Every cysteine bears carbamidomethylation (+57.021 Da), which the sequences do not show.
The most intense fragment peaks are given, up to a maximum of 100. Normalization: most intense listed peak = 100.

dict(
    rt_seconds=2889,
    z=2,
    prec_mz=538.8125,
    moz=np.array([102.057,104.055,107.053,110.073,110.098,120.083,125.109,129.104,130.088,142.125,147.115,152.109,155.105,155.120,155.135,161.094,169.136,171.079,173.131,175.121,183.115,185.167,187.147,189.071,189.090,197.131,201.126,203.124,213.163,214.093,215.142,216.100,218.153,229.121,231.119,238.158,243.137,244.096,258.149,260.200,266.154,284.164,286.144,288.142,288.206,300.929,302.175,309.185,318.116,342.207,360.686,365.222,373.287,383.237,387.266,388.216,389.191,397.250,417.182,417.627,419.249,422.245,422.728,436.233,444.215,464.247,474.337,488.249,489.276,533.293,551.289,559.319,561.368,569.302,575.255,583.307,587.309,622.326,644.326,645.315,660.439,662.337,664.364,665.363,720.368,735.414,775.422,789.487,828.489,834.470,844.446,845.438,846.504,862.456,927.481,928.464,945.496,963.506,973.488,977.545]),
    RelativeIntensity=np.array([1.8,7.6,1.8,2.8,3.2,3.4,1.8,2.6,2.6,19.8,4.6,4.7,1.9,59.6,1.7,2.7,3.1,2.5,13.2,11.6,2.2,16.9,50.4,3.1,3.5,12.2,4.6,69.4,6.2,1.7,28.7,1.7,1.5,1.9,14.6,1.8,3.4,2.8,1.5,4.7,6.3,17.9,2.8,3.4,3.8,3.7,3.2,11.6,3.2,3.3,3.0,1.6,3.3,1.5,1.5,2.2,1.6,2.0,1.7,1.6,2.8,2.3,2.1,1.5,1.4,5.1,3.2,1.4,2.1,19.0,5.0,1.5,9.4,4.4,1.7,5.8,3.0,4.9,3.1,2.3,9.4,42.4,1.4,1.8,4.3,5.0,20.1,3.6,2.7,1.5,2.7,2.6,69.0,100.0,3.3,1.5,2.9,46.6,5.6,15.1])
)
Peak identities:
147.115 → y1 +K
260.200 → y2 +L
373.287 → y3 +L
474.337 → y4 +T
561.368 → y5 +S
660.439 → y6 +V
789.487 → y7 +E
846.504 → y8 +G
977.545 → y9 +M
489.276 → y9++
231.119 → b2 +VM
288.142 → b3 +G
417.182 → b4 +E
129.104 → y1-H2O
130.088 → y1-NH3
828.489 → y8-H2O
203.124 → a2
389.191 → a4
286.144 → internal GEV
318.116 → internal MGE
102.057 → immonium E
104.055 → immonium M
Interpretation: VMGEVSTLLK (prob. 0.99)
Mods: none
Elemental formula: C47H85N11O15S
Precursor error: +14.6 ppm
Matched intensity: 27%
Bonds covered: 9 of 9
Organism: Carnobacterium maltaromaticum
Observed mass: 1075.610 Da
Probable second peptide in the scan: ITSIENMIR (2+), giving y1 175.121, b2 215.142, y2 288.206, b3 302.175, y3 419.249, y4 533.293, y5 662.337, y6 775.422, y7 862.456, y8 963.506

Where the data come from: Recorded for this sample: material: bacterial cells; medium: meat simulation medium; time: exponential growth phase. Digest: trypsin. How were the spectra acquired? On Q Exactive HF-X, using HCD.